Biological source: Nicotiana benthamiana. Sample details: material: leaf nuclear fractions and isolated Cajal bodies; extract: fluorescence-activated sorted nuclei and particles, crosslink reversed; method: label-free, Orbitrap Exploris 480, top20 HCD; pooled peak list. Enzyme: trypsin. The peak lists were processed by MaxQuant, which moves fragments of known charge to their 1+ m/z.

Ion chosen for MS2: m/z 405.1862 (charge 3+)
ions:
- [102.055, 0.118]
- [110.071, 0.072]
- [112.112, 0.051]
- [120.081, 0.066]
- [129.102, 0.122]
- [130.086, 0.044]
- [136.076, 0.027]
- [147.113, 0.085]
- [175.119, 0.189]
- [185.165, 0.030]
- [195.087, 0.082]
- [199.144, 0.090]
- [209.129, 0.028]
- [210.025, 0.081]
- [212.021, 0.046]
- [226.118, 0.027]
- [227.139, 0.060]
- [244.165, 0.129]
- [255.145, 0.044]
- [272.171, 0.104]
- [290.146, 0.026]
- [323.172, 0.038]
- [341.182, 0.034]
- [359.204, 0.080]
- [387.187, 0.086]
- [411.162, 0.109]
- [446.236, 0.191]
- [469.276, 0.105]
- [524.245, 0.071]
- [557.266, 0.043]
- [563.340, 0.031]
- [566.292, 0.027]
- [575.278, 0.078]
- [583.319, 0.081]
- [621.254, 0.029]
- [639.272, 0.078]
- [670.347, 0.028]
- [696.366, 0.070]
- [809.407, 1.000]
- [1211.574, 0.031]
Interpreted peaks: y1 at 175.119; y2 at 272.171; y3 at 359.204; y4 at 446.236; y5 at 575.278; b2 at 195.087; b4 at 411.162; b5 at 524.245; b6 at 639.272; y2-NH3 at 255.145; y5-H2O at 557.266; imm(E) at 102.055; imm(H) at 110.071
Possible sequences:
1. GHTDLDESSPR: secure, 99%
PTMs: none; Formula: C48H76N16O21; Intensity explained: 34%; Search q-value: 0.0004; Measured neutral mass: 1212.537 Da; Residues the ladder does not order: G1-H2, T3-D4